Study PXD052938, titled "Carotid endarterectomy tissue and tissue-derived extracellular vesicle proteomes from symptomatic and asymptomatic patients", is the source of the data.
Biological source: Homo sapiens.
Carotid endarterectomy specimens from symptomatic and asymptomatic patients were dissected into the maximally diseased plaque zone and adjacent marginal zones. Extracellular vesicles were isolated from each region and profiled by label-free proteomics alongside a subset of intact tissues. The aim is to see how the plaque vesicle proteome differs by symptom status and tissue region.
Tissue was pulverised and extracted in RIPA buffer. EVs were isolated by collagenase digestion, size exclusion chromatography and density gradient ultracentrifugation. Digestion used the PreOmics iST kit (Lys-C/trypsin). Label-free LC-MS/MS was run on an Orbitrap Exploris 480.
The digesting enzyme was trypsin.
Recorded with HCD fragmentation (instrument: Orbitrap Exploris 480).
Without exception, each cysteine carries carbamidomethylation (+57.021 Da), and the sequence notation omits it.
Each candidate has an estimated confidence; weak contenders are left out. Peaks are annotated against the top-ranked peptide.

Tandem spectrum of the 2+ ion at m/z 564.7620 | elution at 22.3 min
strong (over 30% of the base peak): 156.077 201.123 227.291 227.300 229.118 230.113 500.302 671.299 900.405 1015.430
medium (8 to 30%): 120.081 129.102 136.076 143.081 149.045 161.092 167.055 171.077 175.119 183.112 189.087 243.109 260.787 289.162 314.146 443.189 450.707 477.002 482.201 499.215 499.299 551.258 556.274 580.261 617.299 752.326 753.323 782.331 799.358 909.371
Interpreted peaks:
156.077,y1+
243.109,y2+
314.146,y3+
443.189,y4+
556.274,y5+
671.299,y6+
799.358,y7+
900.405,y8+
450.707,y8++
1015.430,y9+
229.118,b2+
782.331,y7-NH3+
499.215,y9-H2O++
201.123,a2+
230.113,int TQ
What it could be:
#1 IDTQDIEASH 99%
Intensity explained: 47%
Cleavages seen: 9 of 9
Source protein: Complement C5 (C5, P01031)
Peptide ends: one end was not made by the enzyme
Residues whose order the peaks leave open: none